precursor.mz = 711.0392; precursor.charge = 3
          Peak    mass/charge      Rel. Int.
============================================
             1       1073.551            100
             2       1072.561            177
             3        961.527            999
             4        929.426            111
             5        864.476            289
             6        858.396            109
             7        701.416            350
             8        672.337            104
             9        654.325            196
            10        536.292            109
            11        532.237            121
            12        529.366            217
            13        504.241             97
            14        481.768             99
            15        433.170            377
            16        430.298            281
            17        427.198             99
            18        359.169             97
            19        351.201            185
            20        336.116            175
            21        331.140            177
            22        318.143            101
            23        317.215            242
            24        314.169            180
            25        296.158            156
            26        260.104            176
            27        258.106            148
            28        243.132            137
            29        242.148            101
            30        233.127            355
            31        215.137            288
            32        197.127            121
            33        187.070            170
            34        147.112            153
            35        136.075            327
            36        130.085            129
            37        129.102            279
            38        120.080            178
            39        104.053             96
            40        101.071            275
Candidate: ELAMQVADALQPYGDVLGLK (confidence 99%)
Mods: none | Elemental formula: C95H155N23O30S | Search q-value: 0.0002 | Protein: ATP-dependent RNA helicase (SCO4096, Q9RKJ0) | Location: 143-162 | Taxon: Streptomyces coelicolor
Peak annotations: y_1 = 147.112, y_3 = 317.215, y_4 = 430.298, y_5 = 529.366, y_7 = 701.416, y_8 = 864.476, y_9 = 961.527, b_2 = 243.132, b_3 = 314.169, b_6 = 672.337, b_8 = 858.396, b_9 = 929.426, y_1-H2O = 129.102, y_1-NH3 = 130.085, y_10-NH3 = 1072.561, y_10-H2O²⁺ = 536.292, b_3-H2O = 296.158, b_4-H2O = 427.198, b_6-H2O = 654.325, a_2 = 215.137, internal AD = 187.070, internal LQ = 242.148, internal ADA = 258.106, internal MQ = 260.104, internal PYG = 318.143, internal AMQ = 331.140, internal YGD = 336.116, internal MQV = 359.169, internal PYGD = 433.170, internal PYGDV = 532.237, Q immonium = 101.071, M immonium = 104.053, Y immonium = 136.075

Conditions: The sample was prepared from Streptomyces coelicolor A3(2). The study tests whether the antibiotic-responsive transcription factor WblC (WhiB7) changes the protein composition of ribosomes during tetracycline stress in Streptomyces coelicolor. 70S ribosome fractions from untreated wild type, tetracycline-treated wild type and tetracycline-treated ΔwblC cells were compared by label-free quantitative proteomics. The sample: strain: A3(2); material: 70S ribosome fraction; genotype: wild type; treatment: untreated. enzyme=trypsin. The fragmentation method was HCD, and the measurements were made on Q Exactive.